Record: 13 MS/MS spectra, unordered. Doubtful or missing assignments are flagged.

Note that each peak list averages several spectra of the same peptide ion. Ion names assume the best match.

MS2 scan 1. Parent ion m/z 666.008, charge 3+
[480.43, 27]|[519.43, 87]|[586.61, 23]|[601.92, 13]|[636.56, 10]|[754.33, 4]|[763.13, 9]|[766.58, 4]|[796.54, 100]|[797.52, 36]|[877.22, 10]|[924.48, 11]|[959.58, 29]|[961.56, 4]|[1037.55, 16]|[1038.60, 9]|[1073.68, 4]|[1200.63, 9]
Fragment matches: 796.54 is y7, 959.58 is y8 +Y, 480.43 is y8^2+, 924.48 is b8, 1037.55 is b9 +I, 519.43 is b9^2+, 1200.63 is b10 +Y, 763.13 is b13^2+ +PIN, 877.22 is b15^2+ +PM, 797.52 is y7 iso1, 1038.60 is b9 iso1
Suggested sequence: SSNTHHFLIYPINPMPK
Confidence: 0.90
Elemental formula: C92H138N24O24S; Residues whose order the peaks leave open: S1-L8, P11-N13, P14-M15, P16-K17

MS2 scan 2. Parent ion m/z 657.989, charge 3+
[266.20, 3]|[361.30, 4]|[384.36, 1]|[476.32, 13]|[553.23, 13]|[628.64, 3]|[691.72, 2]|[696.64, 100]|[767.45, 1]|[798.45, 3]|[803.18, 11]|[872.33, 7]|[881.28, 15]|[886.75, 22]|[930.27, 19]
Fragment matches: 361.30 is y3 +VSR, 476.32 is y4 +D, 696.64 is y12^2+, 803.18 is y14^2+ +NV, 886.75 is y15^2+ +S(ph), 930.27 is y16^2+ +S, 881.28 is y16-H3PO4^2+, 384.36 is b4-H3PO4, 767.45 is b7-H2O, 553.23 is a5
Suggested sequence: ISS(ph)NVFGEKLNNLDVSR
Confidence: 0.60
Runners-up: IS(ph)SNVFGEKLNNLDVSR [0.35]

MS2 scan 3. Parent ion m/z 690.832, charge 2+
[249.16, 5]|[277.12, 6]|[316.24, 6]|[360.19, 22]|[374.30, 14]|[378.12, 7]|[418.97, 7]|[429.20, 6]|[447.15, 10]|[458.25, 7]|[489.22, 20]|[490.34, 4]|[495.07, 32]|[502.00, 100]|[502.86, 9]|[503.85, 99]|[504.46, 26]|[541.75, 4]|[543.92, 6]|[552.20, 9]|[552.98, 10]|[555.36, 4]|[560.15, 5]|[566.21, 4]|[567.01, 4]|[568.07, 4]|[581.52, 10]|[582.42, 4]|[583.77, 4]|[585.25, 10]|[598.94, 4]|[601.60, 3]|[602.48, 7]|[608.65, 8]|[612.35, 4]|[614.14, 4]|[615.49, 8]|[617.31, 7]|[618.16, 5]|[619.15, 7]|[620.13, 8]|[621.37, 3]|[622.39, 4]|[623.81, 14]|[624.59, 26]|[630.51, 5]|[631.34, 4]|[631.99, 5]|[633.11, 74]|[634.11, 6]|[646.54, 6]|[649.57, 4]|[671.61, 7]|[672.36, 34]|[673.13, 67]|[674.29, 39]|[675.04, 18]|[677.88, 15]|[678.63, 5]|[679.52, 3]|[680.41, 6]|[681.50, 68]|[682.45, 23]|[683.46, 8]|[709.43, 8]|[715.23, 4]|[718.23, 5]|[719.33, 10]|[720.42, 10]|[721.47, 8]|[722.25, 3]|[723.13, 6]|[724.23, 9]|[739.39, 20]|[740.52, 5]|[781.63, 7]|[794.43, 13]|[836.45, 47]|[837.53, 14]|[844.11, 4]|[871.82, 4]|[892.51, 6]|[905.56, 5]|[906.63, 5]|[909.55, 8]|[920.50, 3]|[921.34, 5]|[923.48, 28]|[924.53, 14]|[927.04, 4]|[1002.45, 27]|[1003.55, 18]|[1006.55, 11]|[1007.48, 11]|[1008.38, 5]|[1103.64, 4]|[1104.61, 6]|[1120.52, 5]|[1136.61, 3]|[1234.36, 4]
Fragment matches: 374.30 is y3 +INK, 489.22 is y4 +D, 739.39 is y6 +HI, 836.45 is y7 +P, 502.00 is y8^2+ +S(ph), 552.98 is y9^2+ +T, 277.12 is b2 +LY, 378.12 is b3 +T, 892.51 is b7, 1120.52 is b9 +DI, 905.56 is y8-H3PO4, 1006.55 is y9-H3PO4, 503.85 is y9-H3PO4^2+, 360.19 is b3-H2O, 447.15 is b4-H3PO4, 794.43 is b7-H3PO4, 909.55 is b8-H3PO4, 1136.61 is b10-H3PO4, 249.16 is a2, 585.25 is y10-H3PO4^2+ or y5-NH3, 681.50 is parent-H2O^2+, 490.34 is y4 iso1, 740.52 is y6 iso1, 837.53 is y7 iso1
Suggested sequence: LYTS(ph)PHIDINK
Confidence: 0.80
Runners-up: LYT(ph)SPHIDINK [0.20]

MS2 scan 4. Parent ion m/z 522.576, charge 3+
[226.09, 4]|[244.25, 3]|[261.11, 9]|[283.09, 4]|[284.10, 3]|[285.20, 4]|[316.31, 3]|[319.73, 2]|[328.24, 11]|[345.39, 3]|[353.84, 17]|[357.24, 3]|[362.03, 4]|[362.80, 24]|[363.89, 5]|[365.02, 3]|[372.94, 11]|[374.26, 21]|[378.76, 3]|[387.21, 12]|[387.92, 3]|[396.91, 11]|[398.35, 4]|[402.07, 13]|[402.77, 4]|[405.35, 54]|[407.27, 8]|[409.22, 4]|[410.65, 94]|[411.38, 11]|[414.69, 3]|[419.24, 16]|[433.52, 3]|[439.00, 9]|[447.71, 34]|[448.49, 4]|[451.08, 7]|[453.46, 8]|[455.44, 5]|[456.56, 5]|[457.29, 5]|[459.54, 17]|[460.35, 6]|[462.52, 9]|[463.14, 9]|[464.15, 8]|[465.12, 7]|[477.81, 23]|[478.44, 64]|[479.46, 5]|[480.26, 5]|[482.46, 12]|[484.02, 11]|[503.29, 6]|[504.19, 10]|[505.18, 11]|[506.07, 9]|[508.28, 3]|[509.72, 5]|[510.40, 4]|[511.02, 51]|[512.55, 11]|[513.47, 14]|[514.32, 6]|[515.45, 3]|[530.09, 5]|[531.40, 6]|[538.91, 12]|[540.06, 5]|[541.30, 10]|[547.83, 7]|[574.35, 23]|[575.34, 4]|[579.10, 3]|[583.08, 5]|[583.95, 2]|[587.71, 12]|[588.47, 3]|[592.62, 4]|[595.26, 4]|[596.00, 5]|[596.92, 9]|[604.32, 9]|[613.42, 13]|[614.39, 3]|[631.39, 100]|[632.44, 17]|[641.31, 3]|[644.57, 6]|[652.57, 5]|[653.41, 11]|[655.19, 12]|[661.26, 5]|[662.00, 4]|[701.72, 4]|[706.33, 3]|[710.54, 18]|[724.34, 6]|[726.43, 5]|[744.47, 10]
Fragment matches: 261.11 is y2 +NK, 374.26 is y3 +L, 574.35 is y5 +SI, 631.39 is y6 +G, 744.47 is y7 +L, 372.94 is y7^2+, 513.47 is y9^2+ +NS(ph), 285.20 is b2 +M(ox)H, 541.30 is b4 +QQ, 655.19 is b5 +N, 328.24 is b5^2+, 596.92 is b10^2+, 653.41 is b11^2+ +L, 362.80 is b6-H3PO4^2+, 419.24 is b7-H3PO4^2+, 447.71 is b8-H3PO4^2+, 604.32 is b11-H3PO4^2+, 575.34 is y5 iso1, 632.44 is y6 iso1
Suggested sequence: M(ox)HQQNS(ph)LGSILNK
Confidence: 0.98
Elemental formula: C61H105N20O24PS; Residues whose order the peaks leave open: M1-H2, S9-I10, N12-K13

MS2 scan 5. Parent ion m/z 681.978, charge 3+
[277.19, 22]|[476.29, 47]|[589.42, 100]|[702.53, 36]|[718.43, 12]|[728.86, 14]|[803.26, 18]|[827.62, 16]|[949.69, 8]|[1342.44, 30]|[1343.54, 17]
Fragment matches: 476.29 is y4, 589.42 is y5 +I, 702.53 is y6 +L, 803.26 is y13^2+, 277.19 is b2 +YI, 718.43 is b5 +YDY, 1342.44 is b10, 949.69 is b15^2+, 1343.54 is b10 iso1
Suggested sequence: YIYDYLS(ph)DNDLIDTIK
Confidence: 0.70
Runners-up: YIYDY(ph)LSDNDLIDTIK [0.10]; YIY(ph)DYLSDNDLIDTIK [0.05]

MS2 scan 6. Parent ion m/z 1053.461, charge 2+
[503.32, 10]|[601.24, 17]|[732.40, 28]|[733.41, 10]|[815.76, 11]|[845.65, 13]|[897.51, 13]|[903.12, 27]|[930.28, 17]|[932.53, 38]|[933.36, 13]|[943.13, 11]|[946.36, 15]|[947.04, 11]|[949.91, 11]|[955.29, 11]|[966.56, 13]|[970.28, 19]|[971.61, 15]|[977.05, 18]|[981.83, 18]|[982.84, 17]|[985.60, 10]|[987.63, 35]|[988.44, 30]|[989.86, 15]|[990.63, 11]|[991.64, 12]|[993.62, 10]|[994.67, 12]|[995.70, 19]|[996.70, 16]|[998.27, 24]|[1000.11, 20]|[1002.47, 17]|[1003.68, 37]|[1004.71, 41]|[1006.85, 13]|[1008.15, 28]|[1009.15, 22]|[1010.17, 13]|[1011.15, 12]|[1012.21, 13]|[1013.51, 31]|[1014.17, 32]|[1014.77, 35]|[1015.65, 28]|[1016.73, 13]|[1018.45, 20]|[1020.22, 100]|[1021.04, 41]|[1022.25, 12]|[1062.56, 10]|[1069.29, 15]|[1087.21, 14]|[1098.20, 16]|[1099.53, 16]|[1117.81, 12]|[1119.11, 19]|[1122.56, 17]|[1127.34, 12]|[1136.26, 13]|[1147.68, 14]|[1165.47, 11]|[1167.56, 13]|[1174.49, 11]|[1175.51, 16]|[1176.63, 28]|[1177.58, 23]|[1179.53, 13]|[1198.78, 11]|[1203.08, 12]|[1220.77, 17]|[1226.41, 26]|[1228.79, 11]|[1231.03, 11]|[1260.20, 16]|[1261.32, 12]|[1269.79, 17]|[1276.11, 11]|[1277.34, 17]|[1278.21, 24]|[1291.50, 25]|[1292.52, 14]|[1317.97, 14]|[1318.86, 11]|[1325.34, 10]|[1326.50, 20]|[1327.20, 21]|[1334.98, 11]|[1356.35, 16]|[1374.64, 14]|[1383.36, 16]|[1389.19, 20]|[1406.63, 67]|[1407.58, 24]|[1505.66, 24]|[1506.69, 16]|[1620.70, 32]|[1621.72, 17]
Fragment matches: 503.32 is y4, 732.40 is y6 +ND, 932.53 is y8 +SI, 1176.63 is y10 +DE, 1291.50 is y11 +D, 1406.63 is y12 +D, 1505.66 is y13 +V, 1620.70 is y14 +D, 601.24 is b5, 930.28 is b8 +VDD, 1174.49 is b10 +DE, 1374.64 is b12 +SI, 733.41 is y6 iso1, 933.36 is y8 iso1, 1177.58 is y10 iso1, 1292.52 is y11 iso1, 1407.58 is y12 iso1, 1506.69 is y13 iso1, 1621.72 is y14 iso1
Suggested sequence: WADIDVDDDESINDNEIK
Confidence: 0.99
Elemental formula: C88H132N22O38; Residues whose order the peaks leave open: W1-I4, D9-E10, S11-I12, N13-D14, N15-K18

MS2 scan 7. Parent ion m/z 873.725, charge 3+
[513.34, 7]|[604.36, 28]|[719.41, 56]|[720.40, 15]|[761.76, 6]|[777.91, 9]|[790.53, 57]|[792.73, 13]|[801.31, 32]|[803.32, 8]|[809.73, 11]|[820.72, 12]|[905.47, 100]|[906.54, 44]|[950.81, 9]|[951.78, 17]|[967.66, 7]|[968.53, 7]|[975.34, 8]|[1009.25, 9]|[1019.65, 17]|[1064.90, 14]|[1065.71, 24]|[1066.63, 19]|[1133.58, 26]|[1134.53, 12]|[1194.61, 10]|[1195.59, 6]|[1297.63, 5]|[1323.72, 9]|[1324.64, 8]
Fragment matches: 604.36 is y5, 719.41 is y6 +D, 790.53 is y7 +A, 905.47 is y8 +D, 1133.58 is y10 +DL, 777.91 is y13^2+ +EEY, 513.34 is b4, 1065.71 is b9, 1194.61 is b10 +E, 1323.72 is b11 +E, 801.31 is b13^2+ +YD, 950.81 is b16^2+ +LDA, 967.66 is b9-H3PO4, 720.40 is y6 iso1, 906.54 is y8 iso1, 1066.63 is b9 iso1, 1134.53 is y10 iso1, 1195.59 is b10 iso1, 1324.64 is b11 iso1
Suggested sequence: VKVWTS(ph)GQVEEYDLDADDINSR
Confidence: 0.55
Runners-up: VKVWT(ph)SGQVEEYDLDADDINSR [0.35]

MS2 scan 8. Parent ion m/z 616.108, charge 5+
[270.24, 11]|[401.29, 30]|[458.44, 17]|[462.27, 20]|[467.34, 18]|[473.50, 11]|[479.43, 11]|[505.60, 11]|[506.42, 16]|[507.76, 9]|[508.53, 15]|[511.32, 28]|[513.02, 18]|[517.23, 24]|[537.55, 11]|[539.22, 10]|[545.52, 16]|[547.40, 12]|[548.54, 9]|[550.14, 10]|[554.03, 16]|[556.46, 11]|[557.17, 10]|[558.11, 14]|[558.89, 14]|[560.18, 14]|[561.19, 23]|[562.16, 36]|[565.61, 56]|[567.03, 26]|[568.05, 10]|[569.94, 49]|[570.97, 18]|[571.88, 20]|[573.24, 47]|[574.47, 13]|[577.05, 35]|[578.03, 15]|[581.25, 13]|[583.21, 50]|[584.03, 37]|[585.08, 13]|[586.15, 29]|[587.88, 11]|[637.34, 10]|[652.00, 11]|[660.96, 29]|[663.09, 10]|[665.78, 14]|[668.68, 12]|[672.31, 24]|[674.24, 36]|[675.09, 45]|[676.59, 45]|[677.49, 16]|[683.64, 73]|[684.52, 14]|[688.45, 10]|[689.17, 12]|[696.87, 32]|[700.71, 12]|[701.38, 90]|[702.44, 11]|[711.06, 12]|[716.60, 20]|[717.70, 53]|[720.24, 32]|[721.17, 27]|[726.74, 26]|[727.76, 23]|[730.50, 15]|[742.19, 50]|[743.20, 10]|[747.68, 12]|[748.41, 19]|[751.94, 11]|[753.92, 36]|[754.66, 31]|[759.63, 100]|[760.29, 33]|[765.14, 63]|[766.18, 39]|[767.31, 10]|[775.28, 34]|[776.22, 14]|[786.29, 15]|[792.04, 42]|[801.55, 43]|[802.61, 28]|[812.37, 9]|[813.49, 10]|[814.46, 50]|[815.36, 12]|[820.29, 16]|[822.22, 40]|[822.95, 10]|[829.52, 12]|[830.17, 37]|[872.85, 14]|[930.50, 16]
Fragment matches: 462.27 is y4, 801.55 is y7 +PLE, 930.50 is y8 +E, 765.14 is y13^2+, 822.22 is y14^2+ +N, 637.34 is b5, 775.28 is b13^2+, 792.04 is b20^3+, 802.61 is y7 iso1
Suggested sequence: AKKKT(ph)PEKVETNNYQAHVEPLENNSK
Confidence: 0.90
Runners-up: AKKKTPEKVET(ph)NNYQAHVEPLENNSK [0.05]
Elemental formula: C129H211N38O47P; Residues whose order the peaks leave open: A1-T5, P6-N12, Y14-V18, L21-E22, N23-K26

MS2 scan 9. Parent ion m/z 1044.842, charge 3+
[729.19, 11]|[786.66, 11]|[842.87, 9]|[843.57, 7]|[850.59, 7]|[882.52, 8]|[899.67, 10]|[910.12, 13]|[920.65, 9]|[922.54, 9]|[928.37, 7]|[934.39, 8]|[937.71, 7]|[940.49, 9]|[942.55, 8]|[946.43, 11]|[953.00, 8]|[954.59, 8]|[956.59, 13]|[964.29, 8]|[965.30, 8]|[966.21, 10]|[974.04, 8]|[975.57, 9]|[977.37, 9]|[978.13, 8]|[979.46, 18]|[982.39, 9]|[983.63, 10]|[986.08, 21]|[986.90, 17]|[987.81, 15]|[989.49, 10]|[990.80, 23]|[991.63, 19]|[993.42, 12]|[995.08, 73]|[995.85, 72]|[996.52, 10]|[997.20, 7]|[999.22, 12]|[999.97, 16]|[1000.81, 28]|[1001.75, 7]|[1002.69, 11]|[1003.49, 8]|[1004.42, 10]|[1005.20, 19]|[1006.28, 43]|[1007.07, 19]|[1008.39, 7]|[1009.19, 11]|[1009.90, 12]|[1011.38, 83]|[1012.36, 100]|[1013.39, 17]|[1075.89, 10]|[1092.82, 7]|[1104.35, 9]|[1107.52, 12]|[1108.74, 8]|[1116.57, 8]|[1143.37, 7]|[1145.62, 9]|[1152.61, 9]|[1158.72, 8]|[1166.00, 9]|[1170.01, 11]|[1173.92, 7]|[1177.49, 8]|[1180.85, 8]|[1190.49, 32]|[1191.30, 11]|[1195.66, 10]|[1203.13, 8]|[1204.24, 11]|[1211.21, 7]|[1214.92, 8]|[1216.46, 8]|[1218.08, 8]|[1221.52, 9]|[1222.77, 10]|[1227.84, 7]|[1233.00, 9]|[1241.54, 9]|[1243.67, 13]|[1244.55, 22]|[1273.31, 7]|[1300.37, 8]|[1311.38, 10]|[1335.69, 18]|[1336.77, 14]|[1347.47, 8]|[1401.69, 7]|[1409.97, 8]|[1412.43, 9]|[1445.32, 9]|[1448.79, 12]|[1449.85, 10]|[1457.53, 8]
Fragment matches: 993.42 is y8, 1107.52 is y9 +N, 1221.52 is y10 +N, 1335.69 is y11 +N, 1448.79 is y12 +I, 1457.53 is b12, 786.66 is b13^2+ +N, 842.87 is b14^2+ +I, 899.67 is b15^2+ +I, 956.59 is b16^2+ +N, 1412.43 is b24^2+, 850.59 is b15-H3PO4^2+, 1012.36 is parent-H3PO4^3+, 1336.77 is y11 iso1, 1449.85 is y12 iso1
Suggested sequence: DKNNLHNS(ph)NNIINIINNNLNDVELYK
Confidence: 0.90
Elemental formula: C130H211N40O48P; Residues whose order the peaks leave open: D1-I12, L19-L24, Y25-K26

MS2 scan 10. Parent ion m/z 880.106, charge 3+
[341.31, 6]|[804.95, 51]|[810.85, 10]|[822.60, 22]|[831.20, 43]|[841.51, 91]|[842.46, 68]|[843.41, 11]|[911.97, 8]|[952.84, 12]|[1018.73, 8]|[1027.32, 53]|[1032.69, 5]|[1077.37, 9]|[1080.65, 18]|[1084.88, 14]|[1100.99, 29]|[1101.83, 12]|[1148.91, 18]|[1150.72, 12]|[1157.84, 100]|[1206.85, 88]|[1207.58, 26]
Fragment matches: 1027.32 is y17^2+, 1084.88 is y18^2+ +D, 1206.85 is y20^2+ +NE, 804.95 is y20^3+, 341.31 is b3 +IIN, 1018.73 is y17-H2O^2+, 1100.99 is y19-H3PO4^2+, 1157.84 is y20-H3PO4^2+
Suggested sequence: IINEDDES(ph)LLNMKKEEIILNGK
Confidence: 0.60

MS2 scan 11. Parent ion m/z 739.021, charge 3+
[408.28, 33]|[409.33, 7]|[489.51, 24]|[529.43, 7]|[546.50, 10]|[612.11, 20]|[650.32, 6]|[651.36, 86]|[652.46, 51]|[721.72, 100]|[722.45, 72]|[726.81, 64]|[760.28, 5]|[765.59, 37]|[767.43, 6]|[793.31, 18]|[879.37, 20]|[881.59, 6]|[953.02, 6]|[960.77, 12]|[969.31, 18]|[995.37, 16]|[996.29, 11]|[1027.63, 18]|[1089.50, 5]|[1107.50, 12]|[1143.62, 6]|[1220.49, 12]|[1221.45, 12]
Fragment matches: 408.28 is y3 +FNK, 651.36 is y5 +NE, 1220.49 is y10, 793.31 is b7, 995.37 is b9 +TT, 612.11 is b11^2+ +NN, 726.81 is b13^2+ +NN, 1089.50 is y9-NH3, 546.50 is b10-H2O^2+, 969.31 is b17-H2O^2+ or b17-NH3^2+, 409.33 is y3 iso1, 996.29 is b9 iso1, 1221.45 is y10 iso1
Suggested sequence: LSHLNNNTTNNNNINEFNK
Confidence: 0.90
Elemental formula: C91H143N31O34; Residues whose order the peaks leave open: L1-N7, N15-E16, F17-K19

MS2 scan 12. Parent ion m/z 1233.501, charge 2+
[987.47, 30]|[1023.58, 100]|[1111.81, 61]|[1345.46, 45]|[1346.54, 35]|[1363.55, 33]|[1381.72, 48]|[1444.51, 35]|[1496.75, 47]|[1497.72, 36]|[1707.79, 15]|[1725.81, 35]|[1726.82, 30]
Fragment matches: 1023.58 is y8, 1381.72 is y11 +END, 1496.75 is y12 +D, 1725.81 is y14 +ND, 1707.79 is y14-H2O, 987.47 is b9-H3PO4, 1345.46 is b12-H3PO4, 1111.81 is b19-H3PO4^2+, 1346.54 is b12-H3PO4 iso1, 1497.72 is y12 iso1, 1726.82 is y14 iso1
Suggested sequence: S(ph)KNESDNDDENDYKITNQEK
Confidence: 0.45
Runners-up: SKNES(ph)DNDDENDYKITNQEK [0.40]

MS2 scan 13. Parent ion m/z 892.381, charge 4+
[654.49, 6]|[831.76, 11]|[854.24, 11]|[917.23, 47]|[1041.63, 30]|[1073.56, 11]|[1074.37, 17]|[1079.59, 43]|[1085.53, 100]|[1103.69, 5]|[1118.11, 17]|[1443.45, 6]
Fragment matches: 917.23 is y16^2+, 654.49 is y17^3+ +K, 1085.53 is b9, 1443.45 is b12 +END
Suggested sequence: S(ph)KNESDNDDENDYKITNQEKENAQSEKEGK
Confidence: 0.25
Runners-up: SKNES(ph)DNDDENDYKITNQEKENAQSEKEGK [0.20]

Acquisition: The origin of the sample is Plasmodium falciparum. Peptide fragmentation: CID. Expect fragment mass errors of up to 0.5 m/z.